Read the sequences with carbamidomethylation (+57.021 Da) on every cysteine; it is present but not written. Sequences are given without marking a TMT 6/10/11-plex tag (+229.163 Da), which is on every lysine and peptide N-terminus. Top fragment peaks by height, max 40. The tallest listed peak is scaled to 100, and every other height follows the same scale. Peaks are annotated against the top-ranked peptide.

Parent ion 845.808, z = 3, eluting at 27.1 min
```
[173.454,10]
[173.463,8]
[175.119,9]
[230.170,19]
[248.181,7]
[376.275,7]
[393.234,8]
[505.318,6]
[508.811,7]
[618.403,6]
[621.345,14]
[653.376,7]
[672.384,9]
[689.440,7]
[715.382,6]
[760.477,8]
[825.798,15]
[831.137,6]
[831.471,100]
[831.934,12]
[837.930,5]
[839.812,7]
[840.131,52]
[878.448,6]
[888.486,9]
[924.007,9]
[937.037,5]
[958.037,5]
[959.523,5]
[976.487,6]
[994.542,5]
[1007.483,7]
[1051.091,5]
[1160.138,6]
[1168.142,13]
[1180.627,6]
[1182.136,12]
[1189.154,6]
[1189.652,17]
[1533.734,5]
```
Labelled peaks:
230.170 → tag ion
376.275 → y1+
505.318 → y2+
508.811 → b6++
618.403 → y3+
653.376 → b9++
689.440 → y4+
760.477 → y5+
831.934 → b12++
839.812 → parent-H2O+++
840.131 → parent-NH3+++
888.486 → b13++
924.007 → b14++
959.523 → b15++
Peptide: GSLGKDTTSPMELAALEK
Probability: 90%
Modified residues: only the fixed ones; Molecular formula: C102[13C]12H194N23[15N]3O35S; Calculated mass: 2534.4234 Da; Share of listed intensity explained: 35%; Cleavages seen: 8 of 17

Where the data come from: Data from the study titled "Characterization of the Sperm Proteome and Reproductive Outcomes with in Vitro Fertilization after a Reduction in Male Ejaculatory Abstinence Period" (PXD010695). Sample from Homo sapiens. Conditions of this sample: material: sperm from semen; clinical group: normal. The sample was digested using trypsin. Setup: Orbitrap Fusion, HCD.